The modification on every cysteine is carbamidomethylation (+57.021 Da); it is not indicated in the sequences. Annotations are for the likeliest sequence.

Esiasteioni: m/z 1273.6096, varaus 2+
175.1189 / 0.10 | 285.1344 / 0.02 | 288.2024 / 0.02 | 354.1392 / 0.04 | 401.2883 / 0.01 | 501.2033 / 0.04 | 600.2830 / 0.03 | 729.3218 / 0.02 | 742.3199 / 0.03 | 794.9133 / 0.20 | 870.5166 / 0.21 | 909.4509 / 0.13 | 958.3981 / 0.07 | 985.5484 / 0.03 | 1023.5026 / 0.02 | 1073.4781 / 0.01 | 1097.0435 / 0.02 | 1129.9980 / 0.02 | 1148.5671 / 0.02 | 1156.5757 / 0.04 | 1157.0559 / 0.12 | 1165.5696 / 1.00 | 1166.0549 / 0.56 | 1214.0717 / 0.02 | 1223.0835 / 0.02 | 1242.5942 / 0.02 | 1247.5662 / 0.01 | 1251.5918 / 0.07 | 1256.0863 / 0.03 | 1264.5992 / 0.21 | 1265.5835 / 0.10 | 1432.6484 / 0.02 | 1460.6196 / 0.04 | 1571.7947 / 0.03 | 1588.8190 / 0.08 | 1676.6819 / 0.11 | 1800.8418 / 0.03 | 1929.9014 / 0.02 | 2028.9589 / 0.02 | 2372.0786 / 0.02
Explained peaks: y1+ 175.12 | int. HF 285.13 | y2+ 288.20 | b3+ 354.14 | y3+ 401.29 | b4+ 501.20 | b5+ 600.28 | b6+ 729.32 | y13++ 794.91 | y7+ 870.52 | y16++ 909.45 | b9+ 958.40 | y8+ 985.55 | y18++ 1023.50 | b19++ 1073.48 | y19++ 1097.04 | b20++ 1130.00 | y20-H2O++ 1156.58 | y20-NH3++ 1157.06 | y20++ 1165.57 | y21-H2O++ 1214.07 | y21++ 1223.08 | p-H2O++ 1264.60 | b13+ 1432.65 | y13-NH3+ 1571.79 | y13+ 1588.82 | b15+ 1676.68 | y16-NH3+ 1800.84 | y17-NH3+ 1929.90 | y18-NH3+ 2028.96 | b21+ 2372.08
Assignment: TN[Deamidated]HFVEGGDFGNREDQINNLLR
Confidence in the match: 98%
Modifications: deamidation on N2
Formula: C108H164N34O38
Theoretical neutral mass: 2545.1946 Da
Precursor error: +4.0 ppm
Matched intensity: 75%
Protein match: Large ribosomal subunit protein uL30 (rpl-7, O01802)
Protein positions: 220-241
Organism: Caenorhabditis elegans
Precursor neutral mass: 2545.205 Da

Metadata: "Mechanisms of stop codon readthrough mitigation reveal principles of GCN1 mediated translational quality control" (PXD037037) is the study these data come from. The study covers Caenorhabditis elegans and Homo sapiens. Protease: trypsin. Run on Q Exactive HF, fragmented with HCD.